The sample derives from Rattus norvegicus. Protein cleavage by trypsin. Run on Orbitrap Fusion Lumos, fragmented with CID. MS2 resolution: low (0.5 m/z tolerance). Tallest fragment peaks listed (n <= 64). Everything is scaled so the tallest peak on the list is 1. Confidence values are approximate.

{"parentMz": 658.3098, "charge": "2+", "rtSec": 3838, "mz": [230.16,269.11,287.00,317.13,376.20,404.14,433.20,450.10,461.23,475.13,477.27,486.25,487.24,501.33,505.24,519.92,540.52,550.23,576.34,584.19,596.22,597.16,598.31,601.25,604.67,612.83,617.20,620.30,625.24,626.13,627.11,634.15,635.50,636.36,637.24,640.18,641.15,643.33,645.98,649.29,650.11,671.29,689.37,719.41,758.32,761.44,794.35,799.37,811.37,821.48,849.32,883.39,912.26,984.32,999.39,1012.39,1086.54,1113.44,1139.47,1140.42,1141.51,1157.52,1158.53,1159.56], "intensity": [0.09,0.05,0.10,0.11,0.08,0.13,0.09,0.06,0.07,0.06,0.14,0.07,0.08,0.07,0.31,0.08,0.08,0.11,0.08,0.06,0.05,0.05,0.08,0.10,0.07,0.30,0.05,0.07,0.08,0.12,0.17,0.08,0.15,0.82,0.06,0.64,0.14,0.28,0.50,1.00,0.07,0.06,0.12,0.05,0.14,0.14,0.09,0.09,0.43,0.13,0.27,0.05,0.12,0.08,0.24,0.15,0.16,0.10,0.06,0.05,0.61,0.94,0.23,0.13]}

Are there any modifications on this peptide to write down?
Yes, this peptide carries a TMT 6/10/11-plex tag on the N-terminus and carbamidomethylation on C6.

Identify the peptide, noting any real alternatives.
#1 (+229.16)-SSTPSC(+57.02)YER	0.99

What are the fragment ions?
y2-NH3+ at 287.00, b1+ at 317.13, a2+ at 376.20, b2+ at 404.14, y3-NH3+ at 450.10, a3+ at 477.27, b3-H2O+ at 487.24, b3+ at 505.24, b4-H2O+ at 584.19, y4+ at 627.11, p-H2O++ at 649.29, b5-H2O+ at 671.29, b5+ at 689.37, y6-NH3+ at 794.35, y6+ at 811.37, b6+ at 849.32, y7+ at 912.26, y8+ at 999.39, b7+ at 1012.39, a8+ at 1113.44, b8+ at 1141.51

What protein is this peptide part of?
Complement factor H (Cfh, Q91YB6), residues 559 to 567.

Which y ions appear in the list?
y4, y6, y7 and y8.